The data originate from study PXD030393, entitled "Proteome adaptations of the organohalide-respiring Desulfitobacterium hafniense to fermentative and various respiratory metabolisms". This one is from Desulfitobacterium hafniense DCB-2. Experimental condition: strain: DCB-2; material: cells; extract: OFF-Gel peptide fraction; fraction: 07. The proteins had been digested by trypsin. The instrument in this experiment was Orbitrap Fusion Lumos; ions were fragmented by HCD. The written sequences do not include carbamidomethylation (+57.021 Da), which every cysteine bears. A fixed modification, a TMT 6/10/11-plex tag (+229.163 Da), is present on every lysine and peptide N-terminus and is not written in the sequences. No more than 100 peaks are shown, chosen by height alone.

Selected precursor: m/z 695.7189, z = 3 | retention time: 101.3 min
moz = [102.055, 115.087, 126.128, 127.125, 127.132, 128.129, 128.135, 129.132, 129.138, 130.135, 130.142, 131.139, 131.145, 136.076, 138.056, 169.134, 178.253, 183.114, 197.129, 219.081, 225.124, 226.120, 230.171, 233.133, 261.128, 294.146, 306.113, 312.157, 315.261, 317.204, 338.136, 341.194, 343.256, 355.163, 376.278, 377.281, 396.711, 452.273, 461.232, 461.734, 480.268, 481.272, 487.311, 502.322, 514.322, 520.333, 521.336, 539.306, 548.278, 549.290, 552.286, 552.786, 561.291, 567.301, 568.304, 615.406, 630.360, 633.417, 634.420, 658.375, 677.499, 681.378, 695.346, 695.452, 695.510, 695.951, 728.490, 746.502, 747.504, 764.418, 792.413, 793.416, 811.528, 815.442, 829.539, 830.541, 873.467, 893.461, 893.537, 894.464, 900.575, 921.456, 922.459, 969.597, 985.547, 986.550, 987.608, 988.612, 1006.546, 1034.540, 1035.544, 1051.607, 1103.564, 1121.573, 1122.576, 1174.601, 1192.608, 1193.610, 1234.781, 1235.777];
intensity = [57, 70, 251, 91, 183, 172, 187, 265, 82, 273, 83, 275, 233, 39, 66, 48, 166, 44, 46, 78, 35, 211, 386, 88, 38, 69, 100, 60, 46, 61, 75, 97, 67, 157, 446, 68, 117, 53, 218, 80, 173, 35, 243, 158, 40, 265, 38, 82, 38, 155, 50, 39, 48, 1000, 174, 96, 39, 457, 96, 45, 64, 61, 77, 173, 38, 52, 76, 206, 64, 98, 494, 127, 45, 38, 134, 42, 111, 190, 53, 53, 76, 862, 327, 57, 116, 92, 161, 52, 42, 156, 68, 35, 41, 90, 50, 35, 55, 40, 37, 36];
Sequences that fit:
* SYSPQEISAM(diox)ILQK | 0.90
PTMs: dioxidation on M10; Calculated monoisotopic mass: 2084.1229 Da; Precursor mass error: +5.7 ppm; Intensity explained: 63%; Cleavages seen: 9 of 13; From protein: Chaperone protein DnaK (dnaK, B8FUN4); Position in protein: 85-98; Organism: Desulfitobacterium hafniense; Measured neutral mass: 2084.135 Da; Order not fixed by the main ion series: P4-Q5, M10-Q13
Peak labels: imm(E) = 102.055, reporter = 126.128, reporter = 127.125, reporter = 127.132, reporter = 128.129, reporter = 128.135, reporter = 129.132, reporter = 129.138, reporter = 130.135, reporter = 130.142, reporter = 131.139, reporter = 131.145, imm(Y) = 136.076, int. PQ = 226.120, tag ion = 230.171, b1+ = 317.204, int. PQE = 355.163, y1+ = 376.278, y1+ iso1 = 377.281, a2+ = 452.273, b2+ = 480.268, b2+ iso1 = 481.272, y2-NH3+ = 487.311, a3+ = 539.306, b3-H2O+ = 549.290, b3+ = 567.301, b3+ iso1 = 568.304, a5+ = 764.418, b5+ = 792.413, b5+ iso1 = 793.416, a6+ = 893.461, y5+ = 893.537, a6+ iso1 = 894.464, b6+ = 921.456, b6+ iso1 = 922.459, a7+ = 1006.546, b7+ = 1034.540, b7+ iso1 = 1035.544, y7+ = 1051.607, b8-H2O+ = 1103.564, b8+ = 1121.573, b8+ iso1 = 1122.576, b9-H2O+ = 1174.601, b9+ = 1192.608, b9+ iso1 = 1193.610